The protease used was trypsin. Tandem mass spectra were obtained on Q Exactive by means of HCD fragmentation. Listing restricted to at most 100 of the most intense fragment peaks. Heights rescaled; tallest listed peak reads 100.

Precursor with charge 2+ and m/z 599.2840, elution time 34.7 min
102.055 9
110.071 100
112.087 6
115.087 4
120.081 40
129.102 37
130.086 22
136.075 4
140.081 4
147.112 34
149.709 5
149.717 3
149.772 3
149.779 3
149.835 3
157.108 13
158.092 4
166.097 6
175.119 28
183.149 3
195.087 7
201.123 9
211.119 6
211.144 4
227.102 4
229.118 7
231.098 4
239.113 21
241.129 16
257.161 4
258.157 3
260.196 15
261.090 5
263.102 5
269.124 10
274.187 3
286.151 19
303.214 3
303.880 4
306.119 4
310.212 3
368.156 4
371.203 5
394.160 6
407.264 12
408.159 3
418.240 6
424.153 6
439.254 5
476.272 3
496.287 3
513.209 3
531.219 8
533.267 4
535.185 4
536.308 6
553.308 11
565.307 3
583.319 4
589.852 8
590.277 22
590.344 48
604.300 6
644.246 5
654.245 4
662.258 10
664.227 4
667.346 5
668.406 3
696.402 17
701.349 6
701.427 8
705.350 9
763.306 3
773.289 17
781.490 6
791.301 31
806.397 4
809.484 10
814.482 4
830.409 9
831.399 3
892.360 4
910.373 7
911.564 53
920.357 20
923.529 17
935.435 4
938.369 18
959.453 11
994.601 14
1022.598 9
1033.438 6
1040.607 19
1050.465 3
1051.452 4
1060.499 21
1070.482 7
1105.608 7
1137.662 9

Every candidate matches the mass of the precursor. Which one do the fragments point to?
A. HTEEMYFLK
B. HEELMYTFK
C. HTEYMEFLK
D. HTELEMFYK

C (HTEYMEFLK).

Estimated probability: 99%
Marked peaks:
| m/z | ion |
|---|---|
| 147.112 | y1 |
| 260.196 | y2 |
| 407.264 | y3 |
| 536.308 | y4 |
| 667.346 | y5 |
| 830.409 | y6 |
| 959.453 | y7 |
| 1060.499 | y8 |
| 239.113 | b2 |
| 368.156 | b3 |
| 531.219 | b4 |
| 662.258 | b5 |
| 791.301 | b6 |
| 938.369 | b7 |
| 1051.452 | b8 |
| 129.102 | y1-H2O |
| 130.086 | y1-NH3 |
| 513.209 | b4-H2O |
| 644.246 | b5-H2O |
| 773.289 | b6-H2O |
| 920.357 | b7-H2O |
| 1033.438 | b8-H2O |
| 211.119 | a2 |
| 763.306 | a6 |
| 910.373 | a7 |
| 590.277 | precursor-H2O 2+ |
| 231.098 | int(TE) |
| 261.090 | int(ME) |
| 394.160 | int(TEY) |
| 408.159 | int(MEF) |
| 424.153 | int(EYM) |
| 102.055 | imm(E) |
| 110.071 | imm(H) |
| 120.081 | imm(F) |
| 136.075 | imm(Y) |
Probable second peptide in the scan: REPLSLINVR/2 at m/z 598.86, with y1 175.119, y2 274.187, b2 286.151, b4 496.287, b5 583.319, b6 696.402, y6 701.427, b7 809.484, y8 911.564, b8 923.529, b9 1022.598, y9 1040.607